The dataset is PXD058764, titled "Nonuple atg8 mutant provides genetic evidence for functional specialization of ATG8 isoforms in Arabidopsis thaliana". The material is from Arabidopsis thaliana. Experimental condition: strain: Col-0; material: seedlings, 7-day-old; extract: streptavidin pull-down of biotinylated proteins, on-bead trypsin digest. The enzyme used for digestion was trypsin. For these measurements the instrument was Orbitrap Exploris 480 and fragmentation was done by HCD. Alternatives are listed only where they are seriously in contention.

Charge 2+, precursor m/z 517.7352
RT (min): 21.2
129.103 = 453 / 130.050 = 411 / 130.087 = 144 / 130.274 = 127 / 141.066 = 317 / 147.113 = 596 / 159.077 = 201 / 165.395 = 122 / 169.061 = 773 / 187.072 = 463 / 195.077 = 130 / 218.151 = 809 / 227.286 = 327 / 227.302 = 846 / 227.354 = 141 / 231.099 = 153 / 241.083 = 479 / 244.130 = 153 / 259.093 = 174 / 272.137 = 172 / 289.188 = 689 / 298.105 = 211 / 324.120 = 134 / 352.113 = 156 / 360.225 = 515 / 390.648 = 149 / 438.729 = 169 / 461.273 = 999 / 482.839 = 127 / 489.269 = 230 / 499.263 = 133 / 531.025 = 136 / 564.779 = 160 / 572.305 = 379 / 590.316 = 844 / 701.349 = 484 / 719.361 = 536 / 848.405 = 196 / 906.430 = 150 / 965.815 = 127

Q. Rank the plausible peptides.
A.
1. EGEEETAAAK - confident

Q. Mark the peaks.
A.
y5	461.27
y6	590.32
y2	218.15
b2-H2O	169.06
y3	289.19
y1	147.11
y7	719.36
y4	360.23
y7-H2O	701.35
internal-EE-H2O	241.08
b2	187.07
y1-H2O	129.10
y6-H2O	572.31
b3-H2O	298.11
a2	159.08
y8	848.41
internal-EE	259.09
internal-ET	231.10
internal-TAA	244.13
y1-NH3	130.09

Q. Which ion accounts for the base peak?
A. The ion y5 accounts for m/z 461.273: the last 5 residues (TAAAK), charge 1+.

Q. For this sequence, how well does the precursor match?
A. The computed m/z is 517.7355; the error is therefore -0.5 ppm.

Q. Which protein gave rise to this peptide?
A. Eukaryotic translation initiation factor 5B (AT9943_LOCUS5686, A0A7G2E3E1), residues 345 to 354; it is shared, with other genes numbering 5.